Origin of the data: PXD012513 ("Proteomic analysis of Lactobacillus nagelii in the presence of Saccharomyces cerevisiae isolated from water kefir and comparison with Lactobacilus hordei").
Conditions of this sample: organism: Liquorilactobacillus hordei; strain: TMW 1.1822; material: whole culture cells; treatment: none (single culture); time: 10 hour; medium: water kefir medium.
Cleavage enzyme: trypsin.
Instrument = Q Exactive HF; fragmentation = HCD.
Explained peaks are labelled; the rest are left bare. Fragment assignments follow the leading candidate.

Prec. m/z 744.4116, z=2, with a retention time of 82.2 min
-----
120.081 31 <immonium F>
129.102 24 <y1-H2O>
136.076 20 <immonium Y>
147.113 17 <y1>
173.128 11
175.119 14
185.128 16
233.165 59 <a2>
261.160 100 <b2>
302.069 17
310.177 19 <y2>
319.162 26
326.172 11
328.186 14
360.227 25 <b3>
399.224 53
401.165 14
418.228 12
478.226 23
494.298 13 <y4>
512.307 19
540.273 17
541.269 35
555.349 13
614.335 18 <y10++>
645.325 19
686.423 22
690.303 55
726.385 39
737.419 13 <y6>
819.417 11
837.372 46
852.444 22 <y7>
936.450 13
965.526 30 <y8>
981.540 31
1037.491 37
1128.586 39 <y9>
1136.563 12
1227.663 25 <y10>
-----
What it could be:
* IFVYLDKDLAYK - firm
Elemental formula: C73H110N14O19 | Calculated mass: 1486.8072 Da | Share of listed intensity explained: 44% | Bonds covered: 8 of 11 | Organism: Liquorilactobacillus nagelii | Neutral mass: 1486.809 Da | Order not shown by the fragments: I1-F2, K7-D8, L9-A10
Looks chimeric with: LAEKLPAGSNIVTVFPDSSER (3+), giving y1 175.12, b2 185.13, y4 478.23, b5 555.35, y6 690.30, y7 837.37, b10 981.54, y9 1037.49, y10 1136.56